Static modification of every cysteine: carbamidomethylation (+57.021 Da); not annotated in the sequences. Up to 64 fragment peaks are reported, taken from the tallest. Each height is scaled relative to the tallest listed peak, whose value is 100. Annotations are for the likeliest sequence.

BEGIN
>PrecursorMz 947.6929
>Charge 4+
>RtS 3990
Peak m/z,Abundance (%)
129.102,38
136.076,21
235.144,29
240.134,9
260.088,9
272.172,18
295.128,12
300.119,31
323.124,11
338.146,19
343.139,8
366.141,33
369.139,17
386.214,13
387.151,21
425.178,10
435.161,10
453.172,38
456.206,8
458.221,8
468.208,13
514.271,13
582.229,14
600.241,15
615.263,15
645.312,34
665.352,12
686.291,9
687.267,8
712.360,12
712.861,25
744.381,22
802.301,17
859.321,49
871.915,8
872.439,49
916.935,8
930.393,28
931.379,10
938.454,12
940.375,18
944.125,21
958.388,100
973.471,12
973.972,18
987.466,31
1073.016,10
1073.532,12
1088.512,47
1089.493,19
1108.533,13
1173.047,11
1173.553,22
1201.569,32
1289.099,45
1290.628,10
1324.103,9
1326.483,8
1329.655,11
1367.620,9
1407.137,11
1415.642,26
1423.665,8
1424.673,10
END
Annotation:
m/z 272.172: y2
m/z 386.214: y3
m/z 514.271: y4
m/z 645.312: y5
m/z 744.381: y6
m/z 872.439: y7
m/z 987.466: y8
m/z 1088.512: y9
m/z 665.352: y11^2
m/z 973.471: y17^2
m/z 944.125: y26^3
m/z 366.141: b3
m/z 453.172: b4
m/z 600.241: b5
m/z 687.267: b6
m/z 802.301: b7
m/z 859.321: b8
m/z 958.388: b9
m/z 435.161: b4-H2O
m/z 582.229: b5-H2O
m/z 940.375: b9-H2O
m/z 338.146: a3
m/z 425.178: a4
m/z 930.393: a9
m/z 260.088: internal SDG
m/z 300.119: internal PSD
m/z 387.151: internal PSDS
m/z 458.221: internal LTDQ
m/z 615.263: internal PSDSVE
m/z 973.972: y17^2 13C
Interpretation: (+42.01)-ADHSFSDGVPSDSVEAAKNASNTEKLTDQVMQNPR (confidence 0.99)
Mods: acetylation on the N-terminus
Matched intensity: 59%
From protein: Nucleosome assembly protein 1-like 4 (NAP1L4, Q99733)
Organism: Homo sapiens
Observed mass: 3786.742 Da

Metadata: Biological source: Homo sapiens. Recorded for this sample: clinical group: histologically normal; time: fetal; material: liver; extract: basic reversed-phase peptide fractionation; method: basic reversed-phase fractionation, LTQ Orbitrap Elite; fraction: 20. The peptides result from digestion with trypsin. Fragmentation by HCD.